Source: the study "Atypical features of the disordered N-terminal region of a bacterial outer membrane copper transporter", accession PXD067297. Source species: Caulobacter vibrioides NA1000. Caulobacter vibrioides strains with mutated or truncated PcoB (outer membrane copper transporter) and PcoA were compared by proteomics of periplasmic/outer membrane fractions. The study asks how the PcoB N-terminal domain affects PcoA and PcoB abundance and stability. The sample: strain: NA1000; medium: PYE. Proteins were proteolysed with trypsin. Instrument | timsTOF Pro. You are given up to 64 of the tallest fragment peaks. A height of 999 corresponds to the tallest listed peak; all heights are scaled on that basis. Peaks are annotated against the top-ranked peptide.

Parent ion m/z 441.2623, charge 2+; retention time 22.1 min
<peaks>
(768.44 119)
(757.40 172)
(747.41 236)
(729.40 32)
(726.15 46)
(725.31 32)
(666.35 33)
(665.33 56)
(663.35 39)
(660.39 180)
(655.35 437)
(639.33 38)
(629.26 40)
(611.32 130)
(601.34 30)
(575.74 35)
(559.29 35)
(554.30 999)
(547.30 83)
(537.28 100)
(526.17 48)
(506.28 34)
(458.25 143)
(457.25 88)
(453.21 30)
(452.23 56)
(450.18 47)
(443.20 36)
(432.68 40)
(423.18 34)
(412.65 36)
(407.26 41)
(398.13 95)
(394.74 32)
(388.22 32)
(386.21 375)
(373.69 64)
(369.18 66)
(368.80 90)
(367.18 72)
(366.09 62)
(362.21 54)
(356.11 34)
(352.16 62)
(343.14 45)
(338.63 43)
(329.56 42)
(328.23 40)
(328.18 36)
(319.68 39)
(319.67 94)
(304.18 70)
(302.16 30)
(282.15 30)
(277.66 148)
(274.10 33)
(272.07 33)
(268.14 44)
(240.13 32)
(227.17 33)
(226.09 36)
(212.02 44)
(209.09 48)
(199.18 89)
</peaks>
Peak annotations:
m/z 199.18: a2+
m/z 227.17: b2+
m/z 277.66: y6++
m/z 319.67: y7-NH3++
m/z 328.18: y7++
m/z 328.23: b3+
m/z 369.18: y4-NH3+
m/z 386.21: y4+
m/z 407.26: b4-H2O+
m/z 457.25: y5+
m/z 537.28: y6-NH3+
m/z 554.30: y6+
m/z 655.35: y7+
m/z 768.44: y8+
First choice: LLTPAPGGR (firm)
PTMs: none; Elemental formula: C39H68N12O11; Precursor mass error: -3.4 ppm; Bonds covered: 5 of 8; Peptide ends: one end was not made by the enzyme